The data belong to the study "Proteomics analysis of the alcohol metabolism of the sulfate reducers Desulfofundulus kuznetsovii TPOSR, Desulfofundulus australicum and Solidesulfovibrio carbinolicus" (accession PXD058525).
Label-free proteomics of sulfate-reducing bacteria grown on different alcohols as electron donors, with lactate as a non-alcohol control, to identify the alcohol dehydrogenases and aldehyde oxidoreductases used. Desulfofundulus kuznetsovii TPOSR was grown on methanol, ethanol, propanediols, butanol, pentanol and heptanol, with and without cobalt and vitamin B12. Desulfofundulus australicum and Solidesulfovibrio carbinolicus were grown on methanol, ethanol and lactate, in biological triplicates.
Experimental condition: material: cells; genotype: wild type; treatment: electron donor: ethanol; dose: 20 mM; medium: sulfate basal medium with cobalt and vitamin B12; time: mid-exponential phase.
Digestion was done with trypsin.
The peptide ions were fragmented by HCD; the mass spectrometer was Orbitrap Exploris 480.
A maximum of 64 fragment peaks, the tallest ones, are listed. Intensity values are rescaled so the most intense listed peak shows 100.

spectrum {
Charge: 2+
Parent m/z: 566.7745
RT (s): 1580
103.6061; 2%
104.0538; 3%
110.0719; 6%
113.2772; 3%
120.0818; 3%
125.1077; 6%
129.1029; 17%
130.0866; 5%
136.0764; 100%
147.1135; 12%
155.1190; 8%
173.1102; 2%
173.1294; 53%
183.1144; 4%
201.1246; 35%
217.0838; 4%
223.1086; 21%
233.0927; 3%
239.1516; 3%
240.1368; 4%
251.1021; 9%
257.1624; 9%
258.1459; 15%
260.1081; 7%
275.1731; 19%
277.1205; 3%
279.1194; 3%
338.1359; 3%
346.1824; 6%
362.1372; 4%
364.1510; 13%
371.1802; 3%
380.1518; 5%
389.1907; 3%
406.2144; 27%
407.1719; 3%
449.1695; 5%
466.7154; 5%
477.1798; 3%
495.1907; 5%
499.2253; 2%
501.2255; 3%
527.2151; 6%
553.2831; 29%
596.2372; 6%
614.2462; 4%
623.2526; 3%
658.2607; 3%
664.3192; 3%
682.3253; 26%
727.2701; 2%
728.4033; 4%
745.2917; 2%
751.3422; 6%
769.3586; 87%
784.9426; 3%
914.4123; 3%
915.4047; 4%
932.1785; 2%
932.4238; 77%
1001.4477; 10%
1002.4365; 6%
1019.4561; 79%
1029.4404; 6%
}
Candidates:
1. LSYSEFMQK (prob. 99%)
Mods: none
Precursor error: +6.5 ppm
Share of listed intensity explained: 88%
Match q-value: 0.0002
Protein match: ATP-dependent zinc metalloprotease FtsH (ftsH, A0A4V0YQY1)
Position in protein: 35-43
Observed mass: 1131.534 Da
Peak labels: {"Imm-Y": 136.0764, "y6": 769.3586, "y8": 1019.4561, "y7": 932.4238, "a2": 173.1294, "b2": 201.1246, "y4": 553.2831, "y3": 406.2144, "y5": 682.3253, "int SY-CO": 223.1086, "y2": 275.1731, "y1-H2O": 129.1029, "y2-NH3": 258.1459, "int SEF": 364.1510, "y1": 147.1135, "y8-H2O": 1001.4477, "y2-H2O": 257.1624, "int SY": 251.1021, "int MQ": 260.1081, "y8-NH3": 1002.4365, "int YSEF": 527.2151, "y6-H2O": 751.3422, "y1-NH3": 130.0866, "y7 2+": 466.7154, "int SEFM": 495.1907, "y7-NH3": 915.4047, "int SE": 217.0838, "b2-H2O": 183.1144, "y7-H2O": 914.4123, "Imm-M": 104.0538, "y5-H2O": 664.3192, "Imm-F": 120.0818, "int FM": 279.1194, "int SYS": 338.1359, "y8-H2O 2+": 501.2255, "int EF": 277.1205, "y3-NH3": 389.1907, "int SY-H2O": 233.0927}